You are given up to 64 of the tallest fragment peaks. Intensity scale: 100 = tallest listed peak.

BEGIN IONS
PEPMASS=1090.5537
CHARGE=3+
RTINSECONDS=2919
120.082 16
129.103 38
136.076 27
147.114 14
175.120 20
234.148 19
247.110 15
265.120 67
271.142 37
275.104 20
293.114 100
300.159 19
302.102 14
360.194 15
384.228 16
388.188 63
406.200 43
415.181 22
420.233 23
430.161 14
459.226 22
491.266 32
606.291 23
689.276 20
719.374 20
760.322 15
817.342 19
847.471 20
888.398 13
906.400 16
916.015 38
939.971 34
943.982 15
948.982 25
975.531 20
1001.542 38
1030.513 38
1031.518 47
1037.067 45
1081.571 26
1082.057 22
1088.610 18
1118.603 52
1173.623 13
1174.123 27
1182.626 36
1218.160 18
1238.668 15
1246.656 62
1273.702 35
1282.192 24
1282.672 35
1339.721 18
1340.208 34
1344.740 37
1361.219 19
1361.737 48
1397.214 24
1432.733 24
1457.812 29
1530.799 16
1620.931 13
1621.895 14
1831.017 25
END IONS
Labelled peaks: {"y1-H2O": 129.103, "immonium Y": 136.076, "y1": 147.114, "y2": 234.148, "a2": 265.120, "b2-H2O": 275.104, "b2": 293.114, "internal-LAD": 300.159, "internal-ADD": 302.102, "y6²⁺": 360.194, "b3-H2O": 388.188, "b3": 406.200, "y3": 420.233, "b4-H2O": 459.226, "y4": 491.266, "y5": 606.291, "b6-H2O": 689.276, "y6": 719.374, "b7-H2O": 760.322, "b8-H2O": 817.342, "y7": 847.471, "b9": 906.400, "y16²⁺": 916.015, "y8": 975.531, "y18²⁺": 1001.542, "y19²⁺": 1037.067, "y9": 1088.610, "y20²⁺": 1118.603, "y21-H2O²⁺": 1173.623, "y21-NH3²⁺": 1174.123, "y21²⁺": 1182.626, "y22²⁺": 1218.160, "y23²⁺": 1246.656, "y11": 1273.702, "y24²⁺": 1282.192, "y12": 1344.740, "y26²⁺": 1397.214, "y27²⁺": 1432.733, "y13": 1457.812, "y16": 1831.017}
Peptide candidates:
1. EYLADDAGAQYAGNPLYLANALQKLDAWSK 99%
PTMs: none
Chemical formula: C148H221N37O47
Mass error: +10.8 ppm
Backbone bonds with an ion: 23 of 29
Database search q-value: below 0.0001
Source protein: Protease HtpX homolog (htpX, Q728V8)
Location: 207-236
Protein's organism: Nitratidesulfovibrio vulgaris
Order not fixed by the main ion series: E1-Y2, G13-N14, P15-Y17, N20-A21

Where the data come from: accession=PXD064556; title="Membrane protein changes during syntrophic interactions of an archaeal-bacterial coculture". The study covers Nitratidesulfovibrio vulgaris str. Hildenborough and Methanococcus maripaludis S2. Sample conditions: material: whole cells; medium: CCMA medium, anaerobic, 37 °C; time: stationary phase. The protein sample was treated with trypsin for digestion. The measurements used Orbitrap Exploris 480 as the mass spectrometer and HCD for fragmentation.